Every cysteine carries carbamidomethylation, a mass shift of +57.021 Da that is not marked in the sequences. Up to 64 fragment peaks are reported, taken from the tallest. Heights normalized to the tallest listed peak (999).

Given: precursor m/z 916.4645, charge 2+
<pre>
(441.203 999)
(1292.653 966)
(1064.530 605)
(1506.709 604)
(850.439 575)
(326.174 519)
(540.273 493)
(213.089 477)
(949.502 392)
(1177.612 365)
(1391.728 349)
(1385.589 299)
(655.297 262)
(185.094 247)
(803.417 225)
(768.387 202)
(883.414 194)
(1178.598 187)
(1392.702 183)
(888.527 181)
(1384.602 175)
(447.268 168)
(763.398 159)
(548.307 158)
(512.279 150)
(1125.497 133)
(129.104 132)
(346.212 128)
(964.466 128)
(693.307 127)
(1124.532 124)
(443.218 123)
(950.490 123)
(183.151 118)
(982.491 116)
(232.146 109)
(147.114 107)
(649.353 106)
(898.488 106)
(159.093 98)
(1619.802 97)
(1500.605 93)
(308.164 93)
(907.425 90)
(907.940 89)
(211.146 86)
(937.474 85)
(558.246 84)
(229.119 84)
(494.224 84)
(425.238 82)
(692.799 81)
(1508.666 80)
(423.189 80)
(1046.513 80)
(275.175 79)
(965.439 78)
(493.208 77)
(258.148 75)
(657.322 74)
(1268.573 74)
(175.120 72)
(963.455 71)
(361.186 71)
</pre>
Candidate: DPIDVDLDVSNTTTAQK (99%)
Molecular formula: C76H126N20O32 | Mass error: +16.2 ppm | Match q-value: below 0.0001 | From protein: Isoform PML-11 of Protein PML (PML, P29590-11) | Position in protein: 412-428 | Observed mass: 1830.914 Da
Annotation:
mz,ion
129.10,y1-H2O+
147.11,y1+
183.15,internal PI-CO
185.09,a2+
211.15,internal PI
213.09,b2+
229.12,internal ID
258.15,y2-NH3+
275.18,y2+
308.16,b3-H2O+
326.17,b3+
346.21,y3+
423.19,b4-H2O+
441.20,b4+
443.22,internal IDVD
447.27,y4+
512.28,a5+
540.27,b5+
548.31,y5+
649.35,y6+
655.30,b6+
763.40,y7+
768.39,b7+
850.44,y8+
883.41,b8+
907.94,precursor-NH3++
949.50,y9+
964.47,b9-H2O+
982.49,b9+
1046.51,y10-H2O+
1064.53,y10+
1177.61,y11+
1292.65,y12+
1391.73,y13+
1506.71,y14+
1619.80,y15+

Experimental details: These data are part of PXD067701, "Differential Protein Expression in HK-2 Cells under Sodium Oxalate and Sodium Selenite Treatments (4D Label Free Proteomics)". The sample analysed here came from Homo sapiens. Recorded for this sample: strain: HK-2; material: cells. Digestion was done with trypsin. The measurements used Q Exactive as the mass spectrometer and HCD for fragmentation.